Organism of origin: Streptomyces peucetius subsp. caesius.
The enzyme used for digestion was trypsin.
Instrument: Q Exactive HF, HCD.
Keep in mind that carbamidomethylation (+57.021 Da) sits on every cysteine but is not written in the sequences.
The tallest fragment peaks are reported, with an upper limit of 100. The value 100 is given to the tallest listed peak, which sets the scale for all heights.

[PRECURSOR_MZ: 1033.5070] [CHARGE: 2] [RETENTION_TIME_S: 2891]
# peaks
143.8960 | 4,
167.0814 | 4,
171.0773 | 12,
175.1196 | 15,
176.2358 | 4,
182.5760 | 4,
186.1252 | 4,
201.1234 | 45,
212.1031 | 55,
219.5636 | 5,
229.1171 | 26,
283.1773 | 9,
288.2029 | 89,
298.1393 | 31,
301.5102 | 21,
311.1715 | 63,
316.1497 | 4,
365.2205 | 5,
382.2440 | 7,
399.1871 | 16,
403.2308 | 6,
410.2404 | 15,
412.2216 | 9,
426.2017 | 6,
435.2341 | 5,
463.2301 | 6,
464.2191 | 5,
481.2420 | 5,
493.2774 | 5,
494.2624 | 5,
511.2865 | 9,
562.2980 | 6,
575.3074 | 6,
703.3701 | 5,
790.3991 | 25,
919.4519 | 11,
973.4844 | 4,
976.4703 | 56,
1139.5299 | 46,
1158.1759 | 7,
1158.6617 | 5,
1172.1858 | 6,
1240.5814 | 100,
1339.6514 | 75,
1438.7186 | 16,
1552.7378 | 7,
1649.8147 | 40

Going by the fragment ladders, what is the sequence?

Precursor at m/z 1033.5070 and 2+, hence neutral mass 2064.999 Da.

y series (read from the C-terminus; start 19.018, water plus a proton):
y1 175.1196: +156.1018 = R
y2 288.2029: +113.0833 = L/I
y3 403.2308: +115.0279 = D
y5 575.3074: +172.0766 = a gap that fits A + T (order open)
y6 703.3701: +128.0627 = Q
y7 790.3991: +87.0290 = S
y8 919.4519: +129.0528 = E
y9 976.4703: +57.0184 = G
y10 1139.5299: +163.0596 = Y
y11 1240.5814: +101.0515 = T
y12 1339.6514: +99.0700 = V
y13 1438.7186: +99.0672 = V
y15 1649.8147: +211.0961 = a gap that fits N + P (order open)
Step from the final y ion to the whole peptide (MH+): 416.19 = an unread stretch

b ladder (N-terminus first), start = proton (1.007):
b2 229.1171: +228.1098 = a gap that fits D + L/I, or E + V, or M + P (order open)
b3 316.1497: +87.0326 = S

Between the cleavages of b 316.1497 and y 1649.8147, by the precursor mass: 101.05 = T

Together the steps give (228.1098 Da)ST(211.0961 Da)VVTYGESQ(172.0766 Da)DLR, with each open stretch written as its mass. L is written for L/I.

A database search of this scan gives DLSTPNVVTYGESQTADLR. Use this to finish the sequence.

228.1098: DL, 228.111 by calculation
211.0961: PN, 211.096 by calculation
172.0766: TA, 172.085 by calculation
Its calculated mass is 2064.996 Da, and the precursor gives 2064.999.

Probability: 0.99
What each peak is: {"1240.5814": "y11", "288.2029": "y2", "1339.6514": "y12", "311.1715": "internal PNV", "976.4703": "y9", "212.1031": "internal PN", "1139.5299": "y10", "201.1234": "a2", "1649.8147": "y15", "298.1393": "b3-H2O", "229.1171": "b2", "790.3991": "y7", "399.1871": "b4-H2O", "1438.7186": "y13", "410.2404": "internal PNVV", "175.1196": "y1", "919.4519": "y8", "412.2216": "internal TPNV", "511.2865": "internal PNVVT", "1552.7378": "y14", "403.2308": "y3", "575.3074": "y5", "703.3701": "y6", "316.1497": "b3"}